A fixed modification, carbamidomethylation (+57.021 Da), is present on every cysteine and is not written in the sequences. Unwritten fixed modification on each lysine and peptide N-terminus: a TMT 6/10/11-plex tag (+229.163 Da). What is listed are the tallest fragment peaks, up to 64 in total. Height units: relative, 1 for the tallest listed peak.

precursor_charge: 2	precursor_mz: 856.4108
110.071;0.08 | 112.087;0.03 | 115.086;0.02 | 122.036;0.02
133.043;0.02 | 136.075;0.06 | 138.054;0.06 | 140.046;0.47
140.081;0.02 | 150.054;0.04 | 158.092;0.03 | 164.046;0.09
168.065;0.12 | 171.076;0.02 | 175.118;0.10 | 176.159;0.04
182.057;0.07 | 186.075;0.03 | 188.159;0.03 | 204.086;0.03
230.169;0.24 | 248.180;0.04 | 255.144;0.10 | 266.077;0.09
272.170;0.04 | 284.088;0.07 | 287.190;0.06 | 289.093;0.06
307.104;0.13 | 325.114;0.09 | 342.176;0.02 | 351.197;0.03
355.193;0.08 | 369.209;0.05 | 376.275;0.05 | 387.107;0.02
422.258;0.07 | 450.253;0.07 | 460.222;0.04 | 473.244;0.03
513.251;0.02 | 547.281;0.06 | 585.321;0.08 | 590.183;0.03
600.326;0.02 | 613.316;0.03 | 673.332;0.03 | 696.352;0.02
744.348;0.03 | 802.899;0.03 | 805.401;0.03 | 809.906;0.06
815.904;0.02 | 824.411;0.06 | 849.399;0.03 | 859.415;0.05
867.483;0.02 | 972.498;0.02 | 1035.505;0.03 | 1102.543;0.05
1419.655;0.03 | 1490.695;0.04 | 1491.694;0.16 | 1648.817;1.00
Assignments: [(175.118, "y1"), (272.170, "y2"), (547.281, "y5"), (287.190, "b1"), (450.253, "b2"), (613.316, "b3"), (158.092, "y1-NH3"), (255.144, "y2-NH3"), (342.176, "y3-NH3"), (1035.505, "y9-CH4SO"), (696.352, "b4-CH4SO"), (859.415, "b5-CH4SO"), (972.498, "b6-CH4SO"), (422.258, "a2"), (585.321, "a3"), (824.411, "parent-CH4SO++"), (112.087, "imm(R-NH3)"), (136.075, "imm(Y)"), (230.169, "cleaved tag")]
Match: GYYM[+15.9949]YIETSSPR
Confidence in the match: almost certain, 99%
Molecular formula: C74[13C]4H115N16[15N]O24S; Order taken from the database: M4-E7, T8-S10

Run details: The sample was obtained from Nematostella vectensis. Sample details: material: decellularized mesoglea (extracellular matrix). The enzyme used for digestion was trypsin. Mass spectrometer: Q Exactive.